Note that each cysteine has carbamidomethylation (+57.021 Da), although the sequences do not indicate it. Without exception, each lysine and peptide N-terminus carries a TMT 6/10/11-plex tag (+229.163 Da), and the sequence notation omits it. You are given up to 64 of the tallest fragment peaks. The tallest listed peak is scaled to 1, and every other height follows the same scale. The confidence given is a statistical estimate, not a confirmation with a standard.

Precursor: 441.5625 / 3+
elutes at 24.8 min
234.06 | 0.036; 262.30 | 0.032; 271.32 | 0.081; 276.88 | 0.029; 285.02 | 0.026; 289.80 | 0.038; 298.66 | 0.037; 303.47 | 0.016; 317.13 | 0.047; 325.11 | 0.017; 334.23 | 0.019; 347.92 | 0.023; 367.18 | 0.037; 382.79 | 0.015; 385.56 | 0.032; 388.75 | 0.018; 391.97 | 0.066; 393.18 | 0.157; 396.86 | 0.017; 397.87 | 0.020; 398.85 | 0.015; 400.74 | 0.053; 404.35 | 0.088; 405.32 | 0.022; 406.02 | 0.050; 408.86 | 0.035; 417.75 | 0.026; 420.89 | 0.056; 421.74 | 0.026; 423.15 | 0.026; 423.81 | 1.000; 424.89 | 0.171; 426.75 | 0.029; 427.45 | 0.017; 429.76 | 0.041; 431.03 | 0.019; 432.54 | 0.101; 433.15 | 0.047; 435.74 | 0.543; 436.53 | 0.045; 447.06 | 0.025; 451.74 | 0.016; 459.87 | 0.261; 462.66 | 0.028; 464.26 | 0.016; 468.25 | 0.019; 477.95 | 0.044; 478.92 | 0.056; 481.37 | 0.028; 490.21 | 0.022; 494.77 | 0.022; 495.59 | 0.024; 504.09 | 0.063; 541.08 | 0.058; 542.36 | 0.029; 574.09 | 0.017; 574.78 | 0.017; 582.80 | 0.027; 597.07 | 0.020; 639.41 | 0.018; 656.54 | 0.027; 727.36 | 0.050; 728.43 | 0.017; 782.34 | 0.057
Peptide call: HTQADHSAAR
ID confidence: confident, 99%
Other possibilities: n/a
Share of listed intensity explained: 23%; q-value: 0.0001; Cleavage: one end was not made by the enzyme; Residues the ladder does not order: T2-Q3, A4-D5, A8-R10
Explained peaks:
prec-H2O+++: 435.74
y4+: 404.35
y5++: 271.32
b5+: 782.34
y7+: 727.36
y3+: 317.13
b1+: 367.18
y4+ M+1: 405.32
y7+ M+1: 728.43

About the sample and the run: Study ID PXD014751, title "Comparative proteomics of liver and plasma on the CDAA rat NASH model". This one is from Rattus norvegicus. Recorded for this sample: strain: Han Wistar (RjHan:WI); time: 12 weeks on diet; diet: CDAA and CSAA animals mixed in one TMT plex. Proteolytic enzyme: trypsin. The spectra come from Orbitrap Fusion Lumos, and fragmentation was by CID. Fragment m/z values are accurate only to about 0.5.